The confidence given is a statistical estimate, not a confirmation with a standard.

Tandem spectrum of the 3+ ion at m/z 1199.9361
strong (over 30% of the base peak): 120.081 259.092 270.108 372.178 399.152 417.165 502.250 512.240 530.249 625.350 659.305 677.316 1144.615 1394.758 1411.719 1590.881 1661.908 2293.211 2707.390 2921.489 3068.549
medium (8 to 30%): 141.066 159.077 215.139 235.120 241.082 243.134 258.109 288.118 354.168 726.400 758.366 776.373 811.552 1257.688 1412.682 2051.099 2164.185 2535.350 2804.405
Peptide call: GTEELFVDGDEIELNFQAPVHLSALFTPHLMK (99%)
Modified residues: none | Theoretical neutral mass: 3596.7861 Da | Error: +0.1 ppm | Bonds covered: 18 of 31 | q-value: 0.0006 | Source protein: Uncharacterized oxidoreductase DltE (dltE, P39577) | Protein positions: 97-128 | Protein's organism: Bacillus subtilis
Marked peaks: imm(F) (120.081), b2-H2O (141.066), b2 (159.077), internal-EL-CO (215.139), internal-PH (235.120), internal-EE-H2O (241.082), internal-EL (243.134), internal-EE (259.092), b3-H2O (270.108), b3 (288.118), internal-EEL-H2O (354.168), internal-EEL (372.178), b4-H2O (399.152), b4 (417.165), a5 (502.250), b5-H2O (512.240), b5 (530.249), y5 (625.350), b6-H2O (659.305), b6 (677.316), y6 (726.400), b7-H2O (758.366), b7 (776.373), y10 (1144.615), y11 (1257.688), y12 (1394.758), y25++ (1411.719), y14 (1590.881), y15 (1661.908), y18 (2051.099), y19 (2164.185), y20 (2293.211), y22 (2535.350), y24 (2707.390), y25-H2O (2804.405), y26 (2921.489), y27 (3068.549)

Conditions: Source organism: Bacillus subtilis subsp. subtilis str. 168. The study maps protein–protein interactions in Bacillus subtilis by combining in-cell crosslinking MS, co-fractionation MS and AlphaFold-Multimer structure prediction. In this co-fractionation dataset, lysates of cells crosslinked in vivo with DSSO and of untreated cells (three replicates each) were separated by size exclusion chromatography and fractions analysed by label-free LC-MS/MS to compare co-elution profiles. Experimental condition: strain: 168. The protease used was trypsin. MS instrument: Q Exactive.